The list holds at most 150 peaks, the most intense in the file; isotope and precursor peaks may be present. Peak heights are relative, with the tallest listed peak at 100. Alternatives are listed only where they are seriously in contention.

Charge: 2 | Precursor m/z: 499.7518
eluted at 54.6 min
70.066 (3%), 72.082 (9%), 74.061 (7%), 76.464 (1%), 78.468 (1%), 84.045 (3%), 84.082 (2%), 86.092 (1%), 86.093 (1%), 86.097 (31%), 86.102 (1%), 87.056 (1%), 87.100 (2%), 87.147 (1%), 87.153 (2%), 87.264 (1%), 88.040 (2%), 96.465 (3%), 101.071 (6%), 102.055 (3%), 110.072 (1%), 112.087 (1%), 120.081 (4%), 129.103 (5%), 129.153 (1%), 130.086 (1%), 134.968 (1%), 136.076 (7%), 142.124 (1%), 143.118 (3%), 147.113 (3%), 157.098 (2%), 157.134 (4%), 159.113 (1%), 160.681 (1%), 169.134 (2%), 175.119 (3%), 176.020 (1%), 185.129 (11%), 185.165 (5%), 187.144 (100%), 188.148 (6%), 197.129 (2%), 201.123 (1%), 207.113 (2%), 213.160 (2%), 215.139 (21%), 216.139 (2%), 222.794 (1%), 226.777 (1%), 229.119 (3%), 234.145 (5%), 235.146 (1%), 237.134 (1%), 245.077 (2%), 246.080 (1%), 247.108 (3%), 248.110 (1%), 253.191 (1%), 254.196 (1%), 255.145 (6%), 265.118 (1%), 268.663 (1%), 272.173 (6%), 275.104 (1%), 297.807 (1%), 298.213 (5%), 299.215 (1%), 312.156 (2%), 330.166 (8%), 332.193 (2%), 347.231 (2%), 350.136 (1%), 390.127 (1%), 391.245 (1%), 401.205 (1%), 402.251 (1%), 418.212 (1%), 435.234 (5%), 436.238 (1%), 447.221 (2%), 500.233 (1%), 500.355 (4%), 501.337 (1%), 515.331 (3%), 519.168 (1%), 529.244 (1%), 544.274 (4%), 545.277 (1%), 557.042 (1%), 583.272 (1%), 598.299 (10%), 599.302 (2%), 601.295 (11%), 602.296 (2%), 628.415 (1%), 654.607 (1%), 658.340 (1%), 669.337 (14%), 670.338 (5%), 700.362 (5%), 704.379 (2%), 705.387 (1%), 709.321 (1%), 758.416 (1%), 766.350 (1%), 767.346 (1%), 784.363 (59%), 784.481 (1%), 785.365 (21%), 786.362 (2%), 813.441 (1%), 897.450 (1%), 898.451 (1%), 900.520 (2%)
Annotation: 175.119 y1, 272.173 y2, 435.234 y3, 598.299 y4, 669.337 y5, 784.363 y6, 897.450 y7, 215.139 b2, 330.166 b3, 401.205 b4, 255.145 y2-17, 418.212 y3-17, 766.350 y6-18, 197.129 b2-18, 312.156 b3-18, 709.321 b6-18, 74.061 a1, 187.144 a2, 201.123 int. LD-28, 229.119 int. LD, 350.136 int. DAY, 70.066 imm P, 86.097 imm L/I, 88.040 imm D, 112.087 imm R-17, 136.076 imm Y, 87.100 imm L/I isotope, 188.148 a2 isotope, 436.238 y3 isotope, 599.302 y4 isotope, 670.338 y5 isotope, 767.346 y6-18 isotope, 785.365 y6 isotope, 786.362 y6 2nd isotope, 898.451 y7 isotope
Peptide call: TLDAYYPR [very high]
Modified residues: none
Chemical formula: C46H67N11O14
Monoisotopic mass: 997.4869 Da
Error: +2.2 ppm
Matched intensity: 66%
Cleavages seen: 7 of 7
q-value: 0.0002
Source protein: ATP-synt_ab domain-containing protein (WBGene00108325, A0A2A6D199)
Location: 246-253
Organism: Pristionchus pacificus
Precursor neutral mass: 997.489 Da

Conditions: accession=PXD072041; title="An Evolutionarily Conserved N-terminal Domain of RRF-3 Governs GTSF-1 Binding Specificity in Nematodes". The study covers Caenorhabditis briggsae and Pristionchus pacificus. The protease used was trypsin. Acquired on Q Exactive Plus with HCD.